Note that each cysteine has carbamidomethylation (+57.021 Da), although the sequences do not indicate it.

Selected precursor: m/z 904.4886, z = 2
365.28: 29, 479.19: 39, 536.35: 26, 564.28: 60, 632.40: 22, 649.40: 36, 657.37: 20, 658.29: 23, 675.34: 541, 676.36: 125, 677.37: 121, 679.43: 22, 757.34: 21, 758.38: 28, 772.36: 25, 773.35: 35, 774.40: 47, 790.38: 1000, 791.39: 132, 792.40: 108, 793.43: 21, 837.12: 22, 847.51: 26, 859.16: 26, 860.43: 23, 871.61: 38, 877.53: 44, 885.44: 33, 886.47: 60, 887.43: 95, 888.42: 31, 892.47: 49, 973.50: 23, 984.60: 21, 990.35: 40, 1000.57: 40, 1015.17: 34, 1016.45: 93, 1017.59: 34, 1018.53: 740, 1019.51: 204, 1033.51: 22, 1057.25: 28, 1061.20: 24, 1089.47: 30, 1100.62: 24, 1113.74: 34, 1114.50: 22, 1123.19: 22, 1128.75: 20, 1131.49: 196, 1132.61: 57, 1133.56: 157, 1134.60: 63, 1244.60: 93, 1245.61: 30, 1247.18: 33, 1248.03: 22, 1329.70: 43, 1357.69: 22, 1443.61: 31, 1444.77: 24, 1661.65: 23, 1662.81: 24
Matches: {"GFVFILDILDPVNSMK": "99%"}
Matched intensity: 87%; Bond coverage: 8 of 15; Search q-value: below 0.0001; Stretches of unproven order: G1-F4, P11-V12, S14-K16
What each peak is: y3 365.28 | y4 479.19 | a5 536.35 | b5 564.28 | a6 649.40 | y6-H2O 657.37 | y6-NH3 658.29 | y6 675.34 | y6 M+1 676.36 | b6 677.37 | y12^2 679.43 | y7-H2O 772.36 | y7-NH3 773.35 | b7-H2O 774.40 | y7 790.38 | y7 M+1 791.39 | b7 792.40 | b7 M+1 793.43 | a8 877.53 | y8-H2O 885.44 | y8-NH3 886.47 | b8-H2O 887.43 | b8-H2O M+1 888.42 | b9-H2O 1000.57 | y9 1016.45 | y9 M+1 1017.59 | b9 1018.53 | b9 M+1 1019.51 | y10 1131.49 | y10 M+1 1132.61 | b10 1133.56 | b10 M+1 1134.60 | y11 1244.60 | y11 M+1 1245.61 | b12 1329.70 | y12 1357.69 | b13 1443.61 | b13 M+1 1444.77

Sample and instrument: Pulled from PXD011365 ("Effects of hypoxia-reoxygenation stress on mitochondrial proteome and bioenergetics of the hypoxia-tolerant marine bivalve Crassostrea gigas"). Origin (species): Magallana gigas. Recorded for this sample: material: gill mitochondria; extract: phosphoprotein-enriched mitochondrial proteins. Proteins were digested with trypsin. Fragments were measured at unit resolution, so match them within 0.5 m/z.